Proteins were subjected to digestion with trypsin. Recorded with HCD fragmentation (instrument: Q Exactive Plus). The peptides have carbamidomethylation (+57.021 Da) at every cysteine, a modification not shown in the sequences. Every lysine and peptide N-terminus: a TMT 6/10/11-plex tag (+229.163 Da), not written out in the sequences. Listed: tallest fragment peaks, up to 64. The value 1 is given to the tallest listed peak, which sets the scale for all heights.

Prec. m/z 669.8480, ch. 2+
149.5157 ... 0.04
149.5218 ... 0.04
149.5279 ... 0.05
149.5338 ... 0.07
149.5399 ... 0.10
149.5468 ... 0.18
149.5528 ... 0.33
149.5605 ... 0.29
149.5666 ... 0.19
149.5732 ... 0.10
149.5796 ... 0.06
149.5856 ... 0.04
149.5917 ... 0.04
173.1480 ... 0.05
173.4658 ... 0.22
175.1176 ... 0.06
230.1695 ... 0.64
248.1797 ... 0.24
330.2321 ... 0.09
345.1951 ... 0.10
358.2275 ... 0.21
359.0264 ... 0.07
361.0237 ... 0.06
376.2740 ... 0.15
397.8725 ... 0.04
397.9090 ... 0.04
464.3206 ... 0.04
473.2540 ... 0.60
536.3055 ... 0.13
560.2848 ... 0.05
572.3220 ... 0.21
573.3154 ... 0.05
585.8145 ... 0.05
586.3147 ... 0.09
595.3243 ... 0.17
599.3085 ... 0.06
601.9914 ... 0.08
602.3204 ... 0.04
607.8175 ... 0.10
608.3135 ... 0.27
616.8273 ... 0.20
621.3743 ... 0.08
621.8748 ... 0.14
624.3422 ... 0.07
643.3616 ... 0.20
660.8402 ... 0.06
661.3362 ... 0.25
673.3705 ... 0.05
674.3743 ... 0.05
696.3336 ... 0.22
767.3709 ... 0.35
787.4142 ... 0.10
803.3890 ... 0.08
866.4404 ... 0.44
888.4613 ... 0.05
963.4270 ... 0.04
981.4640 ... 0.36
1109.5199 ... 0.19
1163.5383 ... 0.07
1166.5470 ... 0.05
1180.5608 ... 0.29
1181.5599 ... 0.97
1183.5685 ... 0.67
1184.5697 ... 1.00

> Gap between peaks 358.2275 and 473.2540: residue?
The spacing comes out at 115.0265. That corresponds to aspartate (D), residue mass 115.0269.

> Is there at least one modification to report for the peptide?
None to report.

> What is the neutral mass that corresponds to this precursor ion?
Applying (m/z − 1.00728) × 2 yields 1337.681 Da.

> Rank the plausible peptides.
QDVACCK (prob. 99%)

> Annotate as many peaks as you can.
230.1695 = whole tag, 330.2321 = a1, 358.2275 = b1, 376.2740 = y1, 473.2540 = b2, 536.3055 = y2, 572.3220 = b3, 643.3616 = b4, 660.8402 = p-H2O²⁺, 661.3362 = p-NH3²⁺, 696.3336 = y3, 767.3709 = y4, 803.3890 = b5, 866.4404 = y5, 963.4270 = b6, 981.4640 = y6

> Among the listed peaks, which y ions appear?
y1, y2, y3, y4, y5 and y6.

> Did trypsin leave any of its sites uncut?
None were missed.